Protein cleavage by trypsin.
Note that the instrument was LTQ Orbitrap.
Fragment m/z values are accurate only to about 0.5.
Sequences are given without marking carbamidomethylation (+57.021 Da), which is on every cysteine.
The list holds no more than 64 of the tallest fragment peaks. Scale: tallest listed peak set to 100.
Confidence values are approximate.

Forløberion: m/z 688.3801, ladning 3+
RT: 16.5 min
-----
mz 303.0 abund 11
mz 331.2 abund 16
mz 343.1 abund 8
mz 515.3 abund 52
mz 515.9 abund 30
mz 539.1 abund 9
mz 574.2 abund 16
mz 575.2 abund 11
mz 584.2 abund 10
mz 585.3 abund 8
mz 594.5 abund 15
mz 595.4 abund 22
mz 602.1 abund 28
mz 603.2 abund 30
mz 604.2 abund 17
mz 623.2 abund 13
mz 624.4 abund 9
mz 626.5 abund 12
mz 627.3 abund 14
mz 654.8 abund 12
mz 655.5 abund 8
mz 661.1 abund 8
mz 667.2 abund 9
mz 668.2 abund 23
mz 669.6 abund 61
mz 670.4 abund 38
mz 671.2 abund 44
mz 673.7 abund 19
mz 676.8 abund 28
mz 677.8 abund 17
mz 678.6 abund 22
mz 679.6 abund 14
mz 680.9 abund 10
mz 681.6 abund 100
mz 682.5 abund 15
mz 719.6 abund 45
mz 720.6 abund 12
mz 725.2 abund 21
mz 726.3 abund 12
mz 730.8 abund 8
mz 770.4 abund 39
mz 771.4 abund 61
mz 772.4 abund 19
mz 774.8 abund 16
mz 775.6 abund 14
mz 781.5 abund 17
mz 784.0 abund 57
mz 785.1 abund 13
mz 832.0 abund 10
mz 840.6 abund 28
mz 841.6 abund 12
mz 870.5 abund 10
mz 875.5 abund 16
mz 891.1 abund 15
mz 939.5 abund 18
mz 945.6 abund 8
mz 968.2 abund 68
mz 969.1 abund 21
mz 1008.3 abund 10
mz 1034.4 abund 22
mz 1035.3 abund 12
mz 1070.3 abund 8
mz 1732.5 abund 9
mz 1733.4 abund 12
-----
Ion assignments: y2 at 331.2, y9(2+) at 515.3, y12(2+) at 669.6, y13(2+) at 719.6, y14(2+) at 784.0, y15(2+) at 840.6, y16(2+) at 891.1, y16(3+) at 594.5, y17(2+) at 939.5, y18(2+) at 968.2, b6 at 626.5, b7 at 725.2, b10 at 1034.4, b11(2+) at 574.2, y5-18 at 627.3, y12-18(2+) at 661.1, b7 M+1 at 726.3, b10 M+1 at 1035.3
Suggested sequence: KGPTLEVPPDLTGIQADRR, very high
Calculated monoisotopic mass: 2062.1171 Da
Intensity explained: 36%
Bonds covered: 10 of 18
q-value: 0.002